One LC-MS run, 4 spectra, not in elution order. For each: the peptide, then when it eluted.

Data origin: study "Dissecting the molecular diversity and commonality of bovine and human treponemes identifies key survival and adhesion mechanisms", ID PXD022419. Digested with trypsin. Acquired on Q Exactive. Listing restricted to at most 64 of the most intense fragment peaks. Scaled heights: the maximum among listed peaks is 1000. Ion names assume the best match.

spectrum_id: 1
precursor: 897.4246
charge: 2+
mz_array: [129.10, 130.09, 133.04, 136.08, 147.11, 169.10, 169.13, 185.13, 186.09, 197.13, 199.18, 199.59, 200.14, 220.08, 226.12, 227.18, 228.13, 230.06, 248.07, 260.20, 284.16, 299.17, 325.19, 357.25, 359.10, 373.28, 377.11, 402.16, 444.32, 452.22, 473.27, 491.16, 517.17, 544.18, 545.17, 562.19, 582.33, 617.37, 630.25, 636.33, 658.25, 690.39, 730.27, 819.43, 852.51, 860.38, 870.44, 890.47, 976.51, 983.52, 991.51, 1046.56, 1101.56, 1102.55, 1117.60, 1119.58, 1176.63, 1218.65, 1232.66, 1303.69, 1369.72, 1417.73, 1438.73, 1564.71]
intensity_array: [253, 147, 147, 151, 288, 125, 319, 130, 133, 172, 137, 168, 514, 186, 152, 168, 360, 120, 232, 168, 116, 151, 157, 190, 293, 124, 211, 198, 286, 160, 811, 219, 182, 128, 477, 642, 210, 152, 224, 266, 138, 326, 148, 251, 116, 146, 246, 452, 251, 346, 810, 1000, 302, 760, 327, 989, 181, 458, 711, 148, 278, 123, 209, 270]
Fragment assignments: y1 +K 147.11 | y2 +L 260.20 | y3 +L 373.28 | y4 +A 444.32 | y6 +MD 690.39 | y7 +E 819.43 | y8 +A 890.47 | y9 +T 991.51 | y10 +Q 1119.58 | y11 +I 1232.66 | y12 +A 1303.69 | y13 +N 1417.73 | b2 +C[Carbamidomethyl]S 248.07 | b3 +E 377.11 | b4 +N 491.16 | b5 +A 562.19 | y1-H2O 129.10 | y1-NH3 130.09 | y10-H2O 1101.56 | y10-NH3 1102.55 | b2-H2O 230.06 | b3-H2O 359.10 | b5-H2O 544.18 | b5-NH3 545.17 | b6-NH3 658.25 | a1 133.04 | a2 220.08 | int(AI) 185.13 | int(NA) 186.09 | int(LL-CO) 199.18 | int(LL) 227.18 | int(NAI) 299.17 | int(SENA) 402.16
Ranking:
  C[Carbamidomethyl]SENAIQTAEMDALLK, 0.99
RT (min): 59.1

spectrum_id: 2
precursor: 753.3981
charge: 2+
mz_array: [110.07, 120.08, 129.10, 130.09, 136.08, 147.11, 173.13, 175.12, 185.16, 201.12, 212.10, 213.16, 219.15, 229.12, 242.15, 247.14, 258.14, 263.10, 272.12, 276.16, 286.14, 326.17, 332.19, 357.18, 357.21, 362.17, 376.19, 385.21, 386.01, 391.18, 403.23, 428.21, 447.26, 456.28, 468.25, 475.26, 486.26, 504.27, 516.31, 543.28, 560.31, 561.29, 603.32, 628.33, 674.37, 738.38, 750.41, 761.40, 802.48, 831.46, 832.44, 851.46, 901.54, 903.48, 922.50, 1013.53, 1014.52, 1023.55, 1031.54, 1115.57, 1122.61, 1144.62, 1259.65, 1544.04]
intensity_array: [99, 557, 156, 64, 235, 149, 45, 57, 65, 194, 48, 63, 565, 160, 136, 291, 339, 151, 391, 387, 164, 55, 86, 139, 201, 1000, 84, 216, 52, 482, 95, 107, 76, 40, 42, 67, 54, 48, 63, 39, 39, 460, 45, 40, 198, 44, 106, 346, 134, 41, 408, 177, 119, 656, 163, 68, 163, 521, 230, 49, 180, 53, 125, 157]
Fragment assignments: y1 +K 147.11 | y2 +E 276.16 | y3 +N[Deamidated] 391.18 | y4 +L 504.27 | y5 +G 561.29 | y6 +I 674.37 | y7 +S 761.40 | y8 +A 832.44 | y9 +A 903.48 | y10 +Q 1031.54 | y11 +L 1144.62 | y12 +D 1259.65 | b2 +VF 247.14 | b3 +D 362.17 | b4 +L 475.26 | b5 +Q 603.32 | y1-H2O 129.10 | y1-NH3 130.09 | y2-H2O 258.14 | y4-H2O 486.26 | y5-H2O 543.28 | y10-H2O 1013.53 | y10-NH3 1014.52 | a2 219.15 | a4 447.26 | int(SI-CO) 173.13 | int(SI) 201.12 | int(DL) 229.12 | int(LQ) 242.15 | int(FD) 263.10 | int(GLN[Deamidated]) 286.14 | int(DLQ) 357.18 | int(FDL) 376.19 | int(DLQA) 428.21 | Imm-F 120.08
Ranking:
  VFDLQAASIGLN[Deamidated]EK, 0.99
RT (min): 61.4

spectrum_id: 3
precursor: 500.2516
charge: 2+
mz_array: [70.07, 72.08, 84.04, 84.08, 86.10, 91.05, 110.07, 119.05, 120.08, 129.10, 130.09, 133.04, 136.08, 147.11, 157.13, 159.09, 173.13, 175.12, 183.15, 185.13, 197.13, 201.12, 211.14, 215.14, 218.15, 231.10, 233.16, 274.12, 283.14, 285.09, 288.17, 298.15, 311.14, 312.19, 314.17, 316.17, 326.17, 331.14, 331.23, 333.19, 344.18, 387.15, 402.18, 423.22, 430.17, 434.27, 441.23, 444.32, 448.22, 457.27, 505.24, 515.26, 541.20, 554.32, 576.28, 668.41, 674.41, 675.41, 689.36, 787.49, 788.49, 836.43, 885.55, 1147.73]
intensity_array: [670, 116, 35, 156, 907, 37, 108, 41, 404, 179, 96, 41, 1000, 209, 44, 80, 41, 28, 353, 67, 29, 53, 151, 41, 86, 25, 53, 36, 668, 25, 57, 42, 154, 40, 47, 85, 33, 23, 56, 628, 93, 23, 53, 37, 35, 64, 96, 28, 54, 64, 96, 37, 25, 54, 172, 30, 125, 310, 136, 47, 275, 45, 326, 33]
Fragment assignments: y1 +K 147.11 | y2 +W 333.19 | y3 +N[Deamidated] 448.22 | y4 +G 505.24 | y5 +A 576.28 | y6 +I 689.36 | y7 +F 836.43 | b2 +YF 311.14 | y1-H2O 129.10 | y1-NH3 130.09 | y2-NH3 316.17 | a2 283.14 | int(IA-CO) 157.13 | int(IA) 185.13 | int(AGN[Deamidated]W) 430.17 | Imm-K-NH3 84.08 | Imm-L/I 86.10 | Imm-F 120.08 | Imm-Y 136.08 | Imm-W 159.09
Ranking:
  YFIAGN[Deamidated]WK, 0.99
RT (min): 54.3

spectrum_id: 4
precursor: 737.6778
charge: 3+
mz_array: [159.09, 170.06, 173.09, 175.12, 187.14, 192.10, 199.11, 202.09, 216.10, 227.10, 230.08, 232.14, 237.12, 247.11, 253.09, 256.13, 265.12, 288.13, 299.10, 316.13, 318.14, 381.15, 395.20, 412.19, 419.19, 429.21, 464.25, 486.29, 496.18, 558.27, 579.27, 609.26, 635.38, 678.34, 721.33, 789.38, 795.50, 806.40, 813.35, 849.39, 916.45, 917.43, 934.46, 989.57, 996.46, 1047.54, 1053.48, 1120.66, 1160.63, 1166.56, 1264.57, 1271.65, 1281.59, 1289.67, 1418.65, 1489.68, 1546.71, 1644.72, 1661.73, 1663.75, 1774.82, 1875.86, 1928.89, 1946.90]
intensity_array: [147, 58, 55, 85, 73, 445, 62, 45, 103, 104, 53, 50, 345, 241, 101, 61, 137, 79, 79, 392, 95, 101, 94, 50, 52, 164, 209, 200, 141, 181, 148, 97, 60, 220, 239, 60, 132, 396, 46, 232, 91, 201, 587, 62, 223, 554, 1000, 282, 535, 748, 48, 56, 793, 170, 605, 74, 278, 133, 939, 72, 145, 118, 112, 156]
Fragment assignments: y1 +R 175.12 | y2 +G 232.14 | y3 +Y 395.20 | y4 +Y 558.27 | y5 +Y 721.33 | y6 +Q 849.39 | y7 +F 996.46 | y8 +G 1053.48 | y9 +L 1166.56 | y10 +D 1281.59 | y11 +H 1418.65 | y12 +A 1489.68 | y13 +G 1546.71 | y14 +N[Deamidated] 1661.73 | y15 +I 1774.82 | y16 +T 1875.86 | y17 +A 1946.90 | b2 +YT 265.12 | y10-NH3 1264.57 | y14-NH3 1644.72 | y17-H2O 1928.89 | b2-H2O 247.11 | b3-H2O 318.14 | b4-H2O 419.19 | a2 237.12 | int(TA) 173.09 | int(HD) 253.09 | int(N[Deamidated]GAH) 381.15
Ranking:
  YTATIN[Deamidated]GAHDLGFQYYYGR, 0.98
RT (min): 56.5